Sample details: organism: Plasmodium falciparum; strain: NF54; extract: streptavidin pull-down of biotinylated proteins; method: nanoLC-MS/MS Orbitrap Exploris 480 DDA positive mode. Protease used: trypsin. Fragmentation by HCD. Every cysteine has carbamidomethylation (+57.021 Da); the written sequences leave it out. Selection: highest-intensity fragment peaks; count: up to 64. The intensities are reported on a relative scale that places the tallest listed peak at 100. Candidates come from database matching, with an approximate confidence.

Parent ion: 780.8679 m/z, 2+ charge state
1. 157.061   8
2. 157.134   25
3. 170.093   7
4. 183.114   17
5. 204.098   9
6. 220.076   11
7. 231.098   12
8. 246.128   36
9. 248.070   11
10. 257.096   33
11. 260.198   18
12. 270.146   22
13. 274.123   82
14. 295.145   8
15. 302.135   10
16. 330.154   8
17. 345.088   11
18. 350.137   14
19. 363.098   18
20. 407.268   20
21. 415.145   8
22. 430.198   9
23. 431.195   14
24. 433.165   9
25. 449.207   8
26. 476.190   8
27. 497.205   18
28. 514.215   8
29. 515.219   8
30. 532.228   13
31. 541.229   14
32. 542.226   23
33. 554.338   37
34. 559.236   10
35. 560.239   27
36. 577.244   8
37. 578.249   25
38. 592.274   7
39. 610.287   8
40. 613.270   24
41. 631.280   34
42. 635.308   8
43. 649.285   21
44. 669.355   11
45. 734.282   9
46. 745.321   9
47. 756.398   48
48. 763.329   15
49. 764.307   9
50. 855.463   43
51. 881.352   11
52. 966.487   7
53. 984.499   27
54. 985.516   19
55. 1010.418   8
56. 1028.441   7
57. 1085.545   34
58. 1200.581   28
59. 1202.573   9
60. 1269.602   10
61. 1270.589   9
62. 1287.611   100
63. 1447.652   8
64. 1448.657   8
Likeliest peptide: LCSDTEVSDFFIK (0.99)
Molecular formula: C69H105N15O24S
Calculated monoisotopic mass: 1559.7178 Da
Mass error: +2.2 ppm
Matched intensity: 58%
Cleavages seen: 11 of 12
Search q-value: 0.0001
Stretches of unproven order: I12-K13
Marked peaks: 220.076 is int(CS-CO), 231.098 is int(TE), 246.128 is a2, 248.070 is int(CS), 260.198 is y2, 274.123 is b2, 295.145 is int(FF), 302.135 is int(VSD), 345.088 is int(CSD-H2O), 350.137 is int(SDF), 363.098 is int(CSD), 407.268 is y3, 449.207 is int(VSDF), 476.190 is b4, 497.205 is int(SDFF), 554.338 is y4, 592.274 is y10-NH3++, 635.308 is y11-H2O++, 669.355 is y5, 756.398 is y6, 855.463 is y7, 966.487 is y8-H2O, 984.499 is y8, 1085.545 is y9, 1200.581 is y10, 1269.602 is y11-H2O, 1270.589 is y11-NH3, 1287.611 is y11, 1447.652 is y12, 1448.657 is y12 iso1